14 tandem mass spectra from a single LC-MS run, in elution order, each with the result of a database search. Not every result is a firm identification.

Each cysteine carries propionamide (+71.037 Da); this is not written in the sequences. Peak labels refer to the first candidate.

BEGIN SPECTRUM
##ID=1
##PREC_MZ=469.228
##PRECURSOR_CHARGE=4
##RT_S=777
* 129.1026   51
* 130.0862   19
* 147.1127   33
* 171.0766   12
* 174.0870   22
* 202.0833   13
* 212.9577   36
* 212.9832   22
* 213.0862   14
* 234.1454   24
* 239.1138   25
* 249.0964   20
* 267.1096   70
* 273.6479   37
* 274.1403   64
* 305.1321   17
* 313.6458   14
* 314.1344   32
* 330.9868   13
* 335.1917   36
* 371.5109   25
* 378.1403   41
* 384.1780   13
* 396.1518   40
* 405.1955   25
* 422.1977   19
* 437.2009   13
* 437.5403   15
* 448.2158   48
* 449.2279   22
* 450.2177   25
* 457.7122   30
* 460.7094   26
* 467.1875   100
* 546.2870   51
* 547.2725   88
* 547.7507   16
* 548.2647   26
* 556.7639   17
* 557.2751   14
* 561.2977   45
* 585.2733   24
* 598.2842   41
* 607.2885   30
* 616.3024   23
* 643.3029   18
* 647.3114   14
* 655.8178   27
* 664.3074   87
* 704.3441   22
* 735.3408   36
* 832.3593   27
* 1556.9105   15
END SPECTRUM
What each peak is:
ion	m/z
b4	467.19
y5	547.27
b12++	664.31
b2	267.11
y5++	274.14
y1-H2O	129.10
b3-H2O	378.14
b11-H2O++	598.28
b3	396.15
y3	335.19
y1	147.11
int(PN[Deamidated]T)	314.13
b11++	607.29
b8++	457.71
y12++	655.82
b11+++	405.20
y4	450.22
a2	239.11
b10+++	371.51
y2	234.15
y13++	704.34
b2-H2O	249.10
y1-NH3	130.09
y6-H2O	643.30
b10++	556.76
b10-H2O++	547.75
y12-NH3++	647.31
int(PN[Deamidated])	213.09
Top candidate: HEEAPGHRPTTNPN[Deamidated]TSK
Assignment confidence: low, 55%
Close rivals: HEEAPGHRPTTNPNTSK isolated at M+1 [low, 40%]
Observed mass: 1872.883 Da

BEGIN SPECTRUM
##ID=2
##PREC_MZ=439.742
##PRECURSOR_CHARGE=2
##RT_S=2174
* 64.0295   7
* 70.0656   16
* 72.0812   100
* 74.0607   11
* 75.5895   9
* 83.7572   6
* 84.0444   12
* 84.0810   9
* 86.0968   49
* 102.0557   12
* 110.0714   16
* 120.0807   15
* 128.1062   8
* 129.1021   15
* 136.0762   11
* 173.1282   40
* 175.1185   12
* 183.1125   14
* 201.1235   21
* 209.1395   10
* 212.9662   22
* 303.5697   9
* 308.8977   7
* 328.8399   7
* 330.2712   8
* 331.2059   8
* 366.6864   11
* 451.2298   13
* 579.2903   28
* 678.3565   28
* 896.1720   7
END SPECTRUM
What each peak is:
ion	m/z
imm V	72.08
imm L/I	86.10
a2	173.13
y5	678.36
y4	579.29
b2	201.12
b2-H2O	183.11
y3	451.23
y1	175.12
imm Q-NH3	84.04
imm T	74.06
Top candidate: VTVQLM[Dioxidation]R
Assignment confidence: fairly high, 90%
PTMs: dioxidation on M6
Molecular formula: C36H67N11O12S
Observed mass: 877.469 Da

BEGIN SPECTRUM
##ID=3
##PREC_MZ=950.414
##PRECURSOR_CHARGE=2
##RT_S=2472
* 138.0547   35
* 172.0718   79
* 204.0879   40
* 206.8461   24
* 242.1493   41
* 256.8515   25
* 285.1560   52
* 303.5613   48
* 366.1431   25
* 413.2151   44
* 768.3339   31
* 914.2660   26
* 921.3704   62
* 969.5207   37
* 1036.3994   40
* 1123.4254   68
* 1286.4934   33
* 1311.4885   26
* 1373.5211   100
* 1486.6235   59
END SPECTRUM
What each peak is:
ion	m/z
y13	1373.52
b2	172.07
y11	1123.43
y9	921.37
y14	1486.62
b3	285.16
b4	413.22
int(IQ)	242.15
y10	1036.40
y12	1286.49
Top candidate: GNIQLSYSDGDECGGGQK isolated at M+1
Assignment confidence: fairly high, 90%
PTMs: only the fixed ones
Molecular formula: C76H119N23O32S
Observed mass: 1898.813 Da (M+1 peak)

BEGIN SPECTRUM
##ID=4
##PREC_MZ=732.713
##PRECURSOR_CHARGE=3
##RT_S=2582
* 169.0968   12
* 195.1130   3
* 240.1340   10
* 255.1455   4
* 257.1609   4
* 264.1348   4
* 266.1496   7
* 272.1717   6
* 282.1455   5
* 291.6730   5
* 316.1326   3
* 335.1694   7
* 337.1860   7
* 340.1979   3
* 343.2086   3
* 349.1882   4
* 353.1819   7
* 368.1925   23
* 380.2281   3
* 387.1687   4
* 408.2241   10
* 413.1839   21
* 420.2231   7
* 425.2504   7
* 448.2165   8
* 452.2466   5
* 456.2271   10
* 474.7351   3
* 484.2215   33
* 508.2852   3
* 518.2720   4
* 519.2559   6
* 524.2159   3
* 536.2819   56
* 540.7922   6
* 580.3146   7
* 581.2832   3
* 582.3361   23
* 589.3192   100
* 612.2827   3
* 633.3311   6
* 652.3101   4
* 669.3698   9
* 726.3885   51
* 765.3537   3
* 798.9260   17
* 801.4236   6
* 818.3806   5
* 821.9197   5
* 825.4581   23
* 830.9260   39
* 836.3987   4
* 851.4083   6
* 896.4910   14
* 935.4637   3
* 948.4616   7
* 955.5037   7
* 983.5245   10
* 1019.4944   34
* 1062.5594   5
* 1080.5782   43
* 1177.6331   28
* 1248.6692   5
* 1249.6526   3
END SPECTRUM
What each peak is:
ion	m/z
y13++	589.32
b6	536.28
y8	726.39
y12	1080.58
y18++	830.93
b11	1019.49
int(PPAM[Oxidation]A)	484.22
y13	1177.63
int(PAAQ)	368.19
y9	825.46
y6	582.34
int(PPAM[Oxidation])	413.18
y18-CH4SO++	798.93
y10	896.49
b2	169.10
b5	408.22
int(APA)	240.13
y11	983.52
y7	669.37
b10	948.46
int(APPS)	353.18
b11-CH4SO	955.50
b4	337.19
y13-H2O++	580.31
b3	266.15
y12++	540.79
b6-NH3	519.26
b7	633.33
y2	272.17
b9	801.42
y14	1248.67
y6++	291.67
int(PPSAV)	452.25
y18-H2O++	821.92
y12-H2O	1062.56
int(PPS)	282.15
y2-NH3	255.15
int(PPS-H2O)	264.13
b6-H2O	518.27
int(PAM[Oxidation]A)	387.17
a6	508.29
int(PP)	195.11
y3	343.21
int(PAM[Oxidation])	316.13
a5	380.23
Top candidate: PAPAAQPPAM[Oxidation]APPSAVGSPAAAPR
Assignment confidence: high, 99%
PTMs: oxidation on M10
Molecular formula: C96H154N28O29S
Observed mass: 2195.117 Da

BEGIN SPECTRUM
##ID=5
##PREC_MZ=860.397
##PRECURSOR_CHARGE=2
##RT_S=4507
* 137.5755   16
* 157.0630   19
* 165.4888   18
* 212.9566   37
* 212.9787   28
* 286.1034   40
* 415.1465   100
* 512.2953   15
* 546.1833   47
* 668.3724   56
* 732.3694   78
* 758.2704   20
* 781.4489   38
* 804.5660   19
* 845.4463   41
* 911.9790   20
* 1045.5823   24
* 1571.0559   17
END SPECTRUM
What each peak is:
ion	m/z
b4	415.15
y6	732.37
y6-CH4SO	668.37
b5	546.18
y7	845.45
b3	286.10
y9	1045.58
b7-H2O	758.27
b2	157.06
Top candidate: [Formyl]-GAEEMETVIPVDVM[Oxidation]R
Assignment confidence: fairly high, 85%
PTMs: formylation on the N-terminus and oxidation on M14
Molecular formula: C71H118N18O27S2
Observed mass: 1718.779 Da

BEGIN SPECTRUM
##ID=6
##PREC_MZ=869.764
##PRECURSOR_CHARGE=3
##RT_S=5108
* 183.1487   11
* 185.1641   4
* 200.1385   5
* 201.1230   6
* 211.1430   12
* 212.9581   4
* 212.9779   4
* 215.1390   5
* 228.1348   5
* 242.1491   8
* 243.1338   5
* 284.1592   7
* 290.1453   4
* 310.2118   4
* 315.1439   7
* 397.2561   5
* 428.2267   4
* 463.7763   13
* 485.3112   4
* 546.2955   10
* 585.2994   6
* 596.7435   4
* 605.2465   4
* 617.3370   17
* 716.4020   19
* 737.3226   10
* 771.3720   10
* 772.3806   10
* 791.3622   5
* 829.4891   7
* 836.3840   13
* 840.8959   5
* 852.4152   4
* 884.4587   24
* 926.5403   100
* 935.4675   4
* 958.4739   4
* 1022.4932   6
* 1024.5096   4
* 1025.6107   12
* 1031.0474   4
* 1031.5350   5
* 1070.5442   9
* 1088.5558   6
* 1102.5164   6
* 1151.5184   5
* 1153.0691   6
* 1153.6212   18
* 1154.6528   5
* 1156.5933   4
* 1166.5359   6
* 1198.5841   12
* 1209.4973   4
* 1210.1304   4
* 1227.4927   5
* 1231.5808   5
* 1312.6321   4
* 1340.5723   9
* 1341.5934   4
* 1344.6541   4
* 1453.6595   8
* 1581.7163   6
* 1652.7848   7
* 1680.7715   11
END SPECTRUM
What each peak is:
ion	m/z
b7	884.46
y7	836.38
b9	1198.58
b6 M+1	772.38
b6	771.37
y6	737.32
b8	1070.54
y9	1022.49
y11	1166.54
b5	585.30
y12-CH4SO	1231.58
y8	935.47
Top candidate: RDVDVWLWQLEGSSVVTM[Oxidation]EGQR isolated at M+1
Assignment confidence: fairly high, 90%
PTMs: oxidation on M18
Molecular formula: C113H176N32O37S
Observed mass: 2606.270 Da (M+1 peak)

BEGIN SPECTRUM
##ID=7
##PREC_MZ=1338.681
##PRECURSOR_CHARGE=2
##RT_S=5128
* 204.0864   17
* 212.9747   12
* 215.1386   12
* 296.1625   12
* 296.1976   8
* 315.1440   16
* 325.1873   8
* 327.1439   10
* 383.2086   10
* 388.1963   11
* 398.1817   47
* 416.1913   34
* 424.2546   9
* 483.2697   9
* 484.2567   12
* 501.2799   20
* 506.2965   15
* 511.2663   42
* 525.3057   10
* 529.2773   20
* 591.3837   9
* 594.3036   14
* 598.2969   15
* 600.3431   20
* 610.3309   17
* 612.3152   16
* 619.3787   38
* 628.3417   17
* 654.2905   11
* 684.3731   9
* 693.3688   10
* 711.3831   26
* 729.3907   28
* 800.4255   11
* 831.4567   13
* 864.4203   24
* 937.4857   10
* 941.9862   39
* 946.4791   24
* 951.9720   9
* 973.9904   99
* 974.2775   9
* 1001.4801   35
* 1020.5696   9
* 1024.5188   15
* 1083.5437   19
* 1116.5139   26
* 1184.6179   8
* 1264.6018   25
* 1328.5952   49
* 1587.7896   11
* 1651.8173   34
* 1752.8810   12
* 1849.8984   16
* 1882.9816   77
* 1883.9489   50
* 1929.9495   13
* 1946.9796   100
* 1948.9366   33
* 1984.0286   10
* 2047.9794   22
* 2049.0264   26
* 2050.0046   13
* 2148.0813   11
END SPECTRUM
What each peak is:
ion	m/z
y17	1946.98
y17++	973.99
y11	1328.60
b4-H2O	398.18
b5-H2O	511.27
y17-CH4SO++	941.99
int(PPTPII)	619.38
y8	1001.48
b4	416.19
y14	1651.82
b7	729.39
y9	1116.51
b7-H2O	711.38
y11-CH4SO	1264.60
y7	864.42
y18	2047.98
b5	529.28
a5	501.28
b6	628.34
b6-H2O	610.33
y16	1849.90
b3	315.14
int(PPTPI)	506.30
y18++	1024.52
y17-NH3	1929.95
y15	1752.88
int(TPP)	296.16
int(TI)	215.14
y7-CH4SO	800.43
a4	388.20
y5	654.29
y8-CH4SO	937.49
Top candidate: AGWTIVTPPTPIIPDDHPLWM[Oxidation]SSK isolated at M+1
Assignment confidence: fairly high, 95%
PTMs: oxidation on M21
Molecular formula: C124H187N29O35S
Observed mass: 2675.347 Da (M+1 peak)

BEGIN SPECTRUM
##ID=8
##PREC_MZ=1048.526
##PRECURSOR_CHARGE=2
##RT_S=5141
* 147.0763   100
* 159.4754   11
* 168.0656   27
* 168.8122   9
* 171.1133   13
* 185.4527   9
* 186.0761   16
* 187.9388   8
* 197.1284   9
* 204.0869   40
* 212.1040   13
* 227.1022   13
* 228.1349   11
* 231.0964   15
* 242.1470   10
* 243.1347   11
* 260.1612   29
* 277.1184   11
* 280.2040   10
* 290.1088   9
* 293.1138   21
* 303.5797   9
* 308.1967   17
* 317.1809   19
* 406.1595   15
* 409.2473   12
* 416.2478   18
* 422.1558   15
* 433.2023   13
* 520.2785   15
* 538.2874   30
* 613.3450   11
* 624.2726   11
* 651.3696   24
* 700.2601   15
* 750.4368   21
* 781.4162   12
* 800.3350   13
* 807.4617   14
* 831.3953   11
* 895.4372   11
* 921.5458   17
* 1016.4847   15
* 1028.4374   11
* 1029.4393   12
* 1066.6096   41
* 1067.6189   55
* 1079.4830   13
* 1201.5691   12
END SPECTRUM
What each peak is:
ion	m/z
y1	147.08
y10 M+1	1067.62
y10	1066.61
int(PPITE)	538.29
y2	260.16
int(PPITEL)	651.37
b2	293.11
y3	317.18
y4	416.25
int(PPI)	308.20
b5	700.26
b3	422.16
int(EEF)	406.16
b8 M+1	1029.44
b8	1028.44
y2-NH3	243.13
y2-H2O	242.15
Top candidate: YEEFMVQTPPITELVGLQ isolated at M+2
Assignment confidence: fairly high, 90%
PTMs: none
Molecular formula: C96H148N20O30S
Observed mass: 2095.037 Da (M+2 peak)

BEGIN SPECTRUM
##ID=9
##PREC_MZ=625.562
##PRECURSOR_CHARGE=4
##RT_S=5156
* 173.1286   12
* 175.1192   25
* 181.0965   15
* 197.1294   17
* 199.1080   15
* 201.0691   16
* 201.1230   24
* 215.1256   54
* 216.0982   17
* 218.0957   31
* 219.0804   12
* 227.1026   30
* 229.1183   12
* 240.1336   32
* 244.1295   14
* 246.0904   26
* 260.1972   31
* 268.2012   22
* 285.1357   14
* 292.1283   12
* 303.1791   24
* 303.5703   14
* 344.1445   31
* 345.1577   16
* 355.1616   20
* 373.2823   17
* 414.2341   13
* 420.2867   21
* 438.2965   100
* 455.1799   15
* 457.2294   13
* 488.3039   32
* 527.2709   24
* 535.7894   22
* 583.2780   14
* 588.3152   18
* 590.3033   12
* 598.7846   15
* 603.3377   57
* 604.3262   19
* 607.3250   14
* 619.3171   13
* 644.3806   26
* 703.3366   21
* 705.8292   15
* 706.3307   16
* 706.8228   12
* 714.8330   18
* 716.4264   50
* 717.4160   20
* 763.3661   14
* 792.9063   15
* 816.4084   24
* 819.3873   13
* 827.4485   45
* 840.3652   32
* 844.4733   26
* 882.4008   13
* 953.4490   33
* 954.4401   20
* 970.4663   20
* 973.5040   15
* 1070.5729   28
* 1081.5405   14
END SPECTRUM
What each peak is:
ion	m/z
y5	603.34
y6	716.43
y7-NH3	827.45
b9	953.45
b8	840.37
y4	488.30
y2	260.20
a2	218.10
int(LDD)	344.14
int(PE)	227.10
y9	1070.57
y7	844.47
b2	246.09
int(DL-CO)	201.12
y9-NH3++	527.27
y9++	535.79
int(PEQ)	355.16
b13++	714.83
y3	373.28
b13-NH3++	706.33
b3	345.16
int(TP-H2O)	181.10
b11++	598.78
b13-H2O++	705.83
int(TP)	199.11
y8	973.50
b10	1081.54
b14++	763.37
int(KD)	244.13
int(LDDI)	457.23
y7-NH3++	414.23
int(DL)	229.12
Top candidate: ACVVHGSDLKDMTPEQLDDILK isolated at M+1
Assignment confidence: high, 99%
PTMs: only the fixed ones
Molecular formula: C106H176N28O37S2
Observed mass: 2498.219 Da (M+1 peak)

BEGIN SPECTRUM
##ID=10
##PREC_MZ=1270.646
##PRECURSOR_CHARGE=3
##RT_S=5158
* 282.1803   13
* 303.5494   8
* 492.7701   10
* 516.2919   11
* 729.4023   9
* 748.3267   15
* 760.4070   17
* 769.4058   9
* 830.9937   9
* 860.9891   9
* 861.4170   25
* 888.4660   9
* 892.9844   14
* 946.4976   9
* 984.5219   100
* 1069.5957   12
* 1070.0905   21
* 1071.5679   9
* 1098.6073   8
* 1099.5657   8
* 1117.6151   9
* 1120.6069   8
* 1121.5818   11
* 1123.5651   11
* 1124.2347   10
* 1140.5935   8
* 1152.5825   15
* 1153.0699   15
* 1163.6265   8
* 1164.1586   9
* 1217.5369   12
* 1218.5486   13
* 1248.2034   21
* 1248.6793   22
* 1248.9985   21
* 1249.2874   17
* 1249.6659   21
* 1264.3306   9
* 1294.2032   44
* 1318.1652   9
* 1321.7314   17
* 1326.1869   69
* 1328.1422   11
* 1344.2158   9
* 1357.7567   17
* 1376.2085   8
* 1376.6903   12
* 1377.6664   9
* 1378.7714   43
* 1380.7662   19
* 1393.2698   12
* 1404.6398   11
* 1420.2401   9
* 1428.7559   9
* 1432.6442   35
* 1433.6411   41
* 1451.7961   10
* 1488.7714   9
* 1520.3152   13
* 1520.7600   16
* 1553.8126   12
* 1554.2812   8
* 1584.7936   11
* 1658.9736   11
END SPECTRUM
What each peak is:
ion	m/z
y25++	1326.19
y22++	1152.58
b22-H2O++	1153.07
y30++	1584.79
b28++	1488.77
y13	1428.76
b7	769.41
b18-NH3++	946.50
prec-NH3+++	1264.33
b11-NH3	1140.59
Top candidate: ILVDAQETTSVPHIYAIGDVAEGRPELTPTAIM[Oxidation]AGR isolated at M+2
Assignment confidence: low, 55%
Observed mass: 3808.916 Da (M+2 peak)

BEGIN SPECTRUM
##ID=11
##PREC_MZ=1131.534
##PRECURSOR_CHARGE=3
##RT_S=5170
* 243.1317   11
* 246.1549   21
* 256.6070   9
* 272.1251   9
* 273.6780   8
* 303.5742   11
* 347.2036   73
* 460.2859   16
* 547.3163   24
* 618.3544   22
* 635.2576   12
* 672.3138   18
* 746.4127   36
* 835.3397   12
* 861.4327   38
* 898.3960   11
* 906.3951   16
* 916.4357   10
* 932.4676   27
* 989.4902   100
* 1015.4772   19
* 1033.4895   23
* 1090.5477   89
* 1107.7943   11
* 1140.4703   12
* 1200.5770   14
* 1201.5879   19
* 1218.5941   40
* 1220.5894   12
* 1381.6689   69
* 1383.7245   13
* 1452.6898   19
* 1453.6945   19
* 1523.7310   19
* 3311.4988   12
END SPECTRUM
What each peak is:
ion	m/z
y10	989.49
y11	1090.55
y3	347.20
y13	1381.67
y12	1218.59
y8	861.43
y7	746.41
y9	932.47
y5	547.32
b9	1033.49
y6	618.35
y2	246.15
y14 M+1	1453.69
b9-H2O	1015.48
y12-NH3	1201.59
y14	1452.69
y15	1523.73
y4	460.29
y12-H2O	1200.58
b2	243.13
b8-H2O	916.44
Top candidate: LETTWMTAVSLSEM[Oxidation]AAEAAYQTGADQASITAR isolated at M+2
Assignment confidence: fairly high, 95%
PTMs: oxidation on M14
Molecular formula: C143H228N38O53S2
Observed mass: 3391.580 Da (M+2 peak)

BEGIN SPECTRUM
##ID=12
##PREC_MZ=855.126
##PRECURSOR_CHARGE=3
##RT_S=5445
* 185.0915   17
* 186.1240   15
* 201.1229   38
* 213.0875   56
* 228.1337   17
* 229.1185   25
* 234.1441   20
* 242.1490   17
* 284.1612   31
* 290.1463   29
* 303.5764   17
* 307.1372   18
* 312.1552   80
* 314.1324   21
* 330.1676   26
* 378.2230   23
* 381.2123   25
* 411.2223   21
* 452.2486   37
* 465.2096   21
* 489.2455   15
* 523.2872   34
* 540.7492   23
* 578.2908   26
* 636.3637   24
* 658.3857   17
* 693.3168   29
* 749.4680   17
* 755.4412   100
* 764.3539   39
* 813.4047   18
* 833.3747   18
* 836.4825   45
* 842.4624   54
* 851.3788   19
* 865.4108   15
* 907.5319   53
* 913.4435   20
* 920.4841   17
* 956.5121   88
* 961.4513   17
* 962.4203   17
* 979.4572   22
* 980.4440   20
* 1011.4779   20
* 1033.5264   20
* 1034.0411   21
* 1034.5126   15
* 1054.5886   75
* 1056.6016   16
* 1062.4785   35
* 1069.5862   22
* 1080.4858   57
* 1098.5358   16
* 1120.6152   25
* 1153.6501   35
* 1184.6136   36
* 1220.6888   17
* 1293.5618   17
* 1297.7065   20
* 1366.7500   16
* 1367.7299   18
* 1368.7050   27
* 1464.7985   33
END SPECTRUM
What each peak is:
ion	m/z
y7	755.44
y9	956.51
b3-H2O	312.16
y8	842.46
a2	201.12
y11	1184.61
b3	330.17
b2	229.12
y7++	378.22
y10	1069.59
y12	1297.71
int(GAL)	242.15
y6	658.39
Top candidate: LDTM[Oxidation]GFTVLATVLDLNSPGALELR isolated at M+1
Assignment confidence: fairly high, 90%
PTMs: oxidation on M4
Molecular formula: C113H188N28O37S
Observed mass: 2562.356 Da (M+1 peak)

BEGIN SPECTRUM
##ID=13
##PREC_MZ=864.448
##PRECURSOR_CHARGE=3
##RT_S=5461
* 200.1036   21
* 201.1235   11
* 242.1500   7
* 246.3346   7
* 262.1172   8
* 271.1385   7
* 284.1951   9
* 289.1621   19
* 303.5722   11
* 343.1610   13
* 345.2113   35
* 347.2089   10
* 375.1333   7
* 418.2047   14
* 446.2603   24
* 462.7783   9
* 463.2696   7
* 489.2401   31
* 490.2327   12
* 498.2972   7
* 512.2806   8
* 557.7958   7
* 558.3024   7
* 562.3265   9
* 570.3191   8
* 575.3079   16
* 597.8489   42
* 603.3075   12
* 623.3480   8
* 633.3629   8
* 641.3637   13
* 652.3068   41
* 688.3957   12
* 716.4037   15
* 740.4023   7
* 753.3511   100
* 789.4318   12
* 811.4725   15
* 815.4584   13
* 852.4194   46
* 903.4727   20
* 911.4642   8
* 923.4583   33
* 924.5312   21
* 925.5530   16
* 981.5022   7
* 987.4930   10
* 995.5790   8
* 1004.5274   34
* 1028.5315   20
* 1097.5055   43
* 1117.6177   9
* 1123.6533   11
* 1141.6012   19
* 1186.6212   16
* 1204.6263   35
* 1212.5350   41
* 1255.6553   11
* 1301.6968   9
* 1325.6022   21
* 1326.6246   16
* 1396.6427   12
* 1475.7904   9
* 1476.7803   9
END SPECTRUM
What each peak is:
ion	m/z
y6	753.35
y7	852.42
y9	1097.51
y5	652.31
y10	1212.54
y8	923.46
y4	489.24
y11	1325.60
int(QA)	200.10
y2	289.16
b9	811.47
y3	418.20
b7	641.36
y12	1396.64
int(VT)	201.12
b12	1123.65
b3	284.20
b16-NH3	1476.78
b7-H2O	623.35
b6	570.32
b11	995.58
int(AQA)	271.14
int(GIA)	242.15
Top candidate: IGIASQALGIAQAALDCAVTYAENR isolated at M+1
Assignment confidence: high, 99%
PTMs: only the fixed ones
Molecular formula: C111H184N32O37S
Observed mass: 2590.322 Da (M+1 peak)

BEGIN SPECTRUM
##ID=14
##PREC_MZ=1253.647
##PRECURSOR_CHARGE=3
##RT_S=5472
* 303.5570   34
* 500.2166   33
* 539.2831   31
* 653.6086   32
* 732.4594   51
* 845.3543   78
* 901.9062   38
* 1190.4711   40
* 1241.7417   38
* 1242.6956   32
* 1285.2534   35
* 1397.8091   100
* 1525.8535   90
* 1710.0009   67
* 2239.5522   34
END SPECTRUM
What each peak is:
ion	m/z
y13	1397.81
y15	1525.85
y17	1710.00
y6	732.46
b14	1190.47
y11	1241.74
Top candidate: MDGASGGLGSGDNAPTTEALFVALGAGVTALSHPLLYVK isolated at M+1
Assignment confidence: low, 60%
Observed mass: 3757.919 Da (M+1 peak)

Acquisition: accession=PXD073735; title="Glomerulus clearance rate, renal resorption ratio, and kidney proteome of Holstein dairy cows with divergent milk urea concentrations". Taxonomy: Bos taurus. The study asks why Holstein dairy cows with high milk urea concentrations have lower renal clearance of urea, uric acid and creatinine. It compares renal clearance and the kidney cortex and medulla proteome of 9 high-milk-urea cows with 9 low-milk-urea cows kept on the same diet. Experimental condition: strain: German Holstein; material: kidney cortex and medulla; medium: total mixed ration, 15% crude protein. The digesting enzyme was trypsin. Tandem mass spectra were obtained on Q Exactive HF.